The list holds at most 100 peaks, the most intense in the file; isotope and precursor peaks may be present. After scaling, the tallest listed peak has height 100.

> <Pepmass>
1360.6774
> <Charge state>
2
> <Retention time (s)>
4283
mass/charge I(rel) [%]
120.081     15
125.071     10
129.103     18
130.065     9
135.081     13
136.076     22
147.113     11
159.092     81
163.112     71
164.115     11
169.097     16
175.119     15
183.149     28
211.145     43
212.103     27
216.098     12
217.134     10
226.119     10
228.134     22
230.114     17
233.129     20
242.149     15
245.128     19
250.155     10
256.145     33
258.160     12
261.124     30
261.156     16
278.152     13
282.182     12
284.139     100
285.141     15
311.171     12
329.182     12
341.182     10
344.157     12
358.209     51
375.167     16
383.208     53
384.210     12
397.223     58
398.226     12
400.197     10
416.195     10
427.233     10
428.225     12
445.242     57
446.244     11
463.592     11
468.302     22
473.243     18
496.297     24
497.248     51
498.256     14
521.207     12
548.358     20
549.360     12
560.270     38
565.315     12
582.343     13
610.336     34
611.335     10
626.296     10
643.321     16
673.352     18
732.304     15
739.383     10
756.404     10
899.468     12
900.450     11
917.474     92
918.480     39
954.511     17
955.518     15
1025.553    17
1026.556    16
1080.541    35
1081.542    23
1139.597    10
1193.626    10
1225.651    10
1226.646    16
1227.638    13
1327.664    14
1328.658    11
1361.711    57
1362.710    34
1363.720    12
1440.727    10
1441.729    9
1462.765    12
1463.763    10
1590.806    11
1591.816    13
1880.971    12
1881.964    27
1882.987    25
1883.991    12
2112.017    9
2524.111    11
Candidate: LPWVNPYMEGATPAIYPFLDSPNK (high, 99%)
Modifications: none; Elemental formula: C129H186N28O35S; Calculated mass: 2719.3356 Da; Bond coverage: 15 of 23; Source protein: BCL-6 corepressor (BCOR, Q6W2J9); Protein's organism: Homo sapiens; Observed mass: 2719.340 Da; Stretches of unproven order: L1-P2, P6-E9, G10-A11, T12-A14, P17-F18
Peak identities: 120.081 immonium F, 129.103 y1-H2O, 136.076 immonium Y, 147.113 y1, 159.092 immonium W, 183.149 a2, 211.145 b2, 212.103 GAT-H2O internal, 230.114 GAT internal, 261.156 y2, 282.182 PAI internal, 311.171 VNP internal, 341.182 y3-NH3, 358.209 y3, 375.167 NPY internal, 383.208 PWV internal, 384.210 PWV internal isotope, 397.223 b3, 398.226 b3 isotope, 400.197 WVN internal, 427.233 y4-H2O, 445.242 y4, 446.244 y4 isotope, 473.243 PFLD internal, 496.297 b4, 497.248 PWVN internal, 498.256 PWVN internal isotope, 521.207 PYME internal, 560.270 y5, 582.343 a5, 610.336 b5, 611.335 b5 isotope, 673.352 y6, 899.468 y8-H2O, 900.450 y8-NH3, 917.474 y8, 918.480 y8 isotope, 1080.541 y9, 1081.542 y9 isotope, 1193.626 y10, 1462.765 y13, 1463.763 y13 isotope, 1590.806 y15, 1591.816 y15 isotope

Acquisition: The sample under study is from Homo sapiens. Digestion was done with trypsin. Instrument: Q Exactive HF; fragmentation: HCD.